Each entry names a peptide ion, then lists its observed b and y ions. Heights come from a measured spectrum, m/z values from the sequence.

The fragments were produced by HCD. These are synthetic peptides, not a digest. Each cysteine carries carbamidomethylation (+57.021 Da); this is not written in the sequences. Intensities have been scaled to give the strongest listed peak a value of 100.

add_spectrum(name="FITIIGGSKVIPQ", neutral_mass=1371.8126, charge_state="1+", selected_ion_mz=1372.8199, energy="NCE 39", masses=[147.076,244.129,261.160,362.207,475.292,588.376,702.419,789.451,917.545,1016.614], heights=[5,20,74,100,26,4,3,2,2,15], ann=["y1","y2","b2","b3","b4","b5","b7","b8","b9","b10"])

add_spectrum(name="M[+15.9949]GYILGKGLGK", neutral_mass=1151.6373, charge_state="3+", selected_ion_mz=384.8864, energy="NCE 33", masses=[147.113,204.134,205.064,251.671,280.182,317.218,336.724,368.127,374.240,393.266,475.262,502.335,559.356,672.440,785.524], heights=[69,67,12,11,22,15,29,18,90,10,15,18,100,49,9], ann=["y1","y2","b2","y5++","y6++","y3","y7++","b3","y4","y8++","b9++","y5","y6","y7","y8"])

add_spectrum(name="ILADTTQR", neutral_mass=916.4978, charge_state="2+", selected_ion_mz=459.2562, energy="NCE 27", masses=[175.119,227.175,402.714,615.335,691.337,804.421], heights=[100,55,21,30,67,80], ann=["y1","b2","y7++","b6","y6","y7"])

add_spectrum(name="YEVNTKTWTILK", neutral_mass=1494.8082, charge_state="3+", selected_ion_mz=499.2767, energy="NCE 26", masses=[147.113,260.197,293.113,373.281,381.231,392.182,445.279,474.329,495.803,552.824,562.275,602.358,607.272,660.408,666.880,761.456,836.415,889.551,990.598,1104.641], heights=[11,10,34,2,1,2,1,5,6,27,1,100,1,7,62,18,1,5,4,2], ann=["y1","y2","b2","y3","y6++","b3","y7++","y4","y8++","y9++","b9++","y10++","b5","y5","y11++","y6","b7","y7","y8","y9"])

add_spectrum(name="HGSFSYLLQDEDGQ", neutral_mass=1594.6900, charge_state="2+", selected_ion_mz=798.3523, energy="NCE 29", masses=[147.076,195.088,204.098,282.120,319.125,396.687,429.188,448.167,453.229,516.220,563.194,679.283,691.253,792.367,804.337,905.452,917.421,1033.510,1148.537,1277.580,1392.607,1449.628], heights=[61,9,45,8,30,4,11,9,3,12,22,39,28,100,18,75,4,47,22,21,26,17], ann=["y1","b2","y2","b3","y3","b7++","b4","y4","b8++","b5","y5","b6","y6","b7","y7","b8","y8","b9","b10","b11","b12","b13"])

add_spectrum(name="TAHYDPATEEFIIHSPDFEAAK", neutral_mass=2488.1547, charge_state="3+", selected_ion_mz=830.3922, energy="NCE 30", masses=[147.113,218.150,289.187,418.230,501.238,557.780,558.236,565.298,631.770,680.325,687.856,777.378,813.383,856.899,857.379,864.410,986.421,1001.469,1100.995,1114.553,1115.464,1262.532,1375.616,1488.701], heights=[40,29,26,13,49,18,58,24,19,12,12,83,27,13,25,92,25,100,15,62,63,40,37,34], ann=["y1","y2","y3","y4","y9++","y10++","b10++","y5","b11++","y6","y12++","y7","b14++","b15++","b8","y8","b9","y9","b19++","y10","b10","b11","b12","b13"])

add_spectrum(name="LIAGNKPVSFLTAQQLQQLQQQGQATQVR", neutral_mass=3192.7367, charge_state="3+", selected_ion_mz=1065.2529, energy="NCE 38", masses=[175.119,227.175,274.187,298.213,355.234,402.246,469.277,503.294,508.268,514.300,570.842,574.331,597.372,621.366,656.885,694.425,702.389,720.914,759.411,784.943,793.493,880.525,887.469,1015.528,1027.594,1140.678,1143.587,1241.725,1256.671,1312.762,1384.729,1440.821,1512.788,1568.880,1625.872,1753.930], heights=[83,52,38,10,5,52,12,65,3,7,3,72,20,5,3,2,22,3,100,6,13,7,62,70,19,12,69,7,50,8,35,6,23,2,11,3], ann=["y1","b2","y2","b3","b4","y3","b5","y4","y9++","b10++","b11++","y5","b6","b12++","b13++","b7","y6","b14++","y7","b15++","b8","b9","y8","y9","b10","b11","y10","b12","y11","b13","y12","b14","y13","b15","y14","y15"])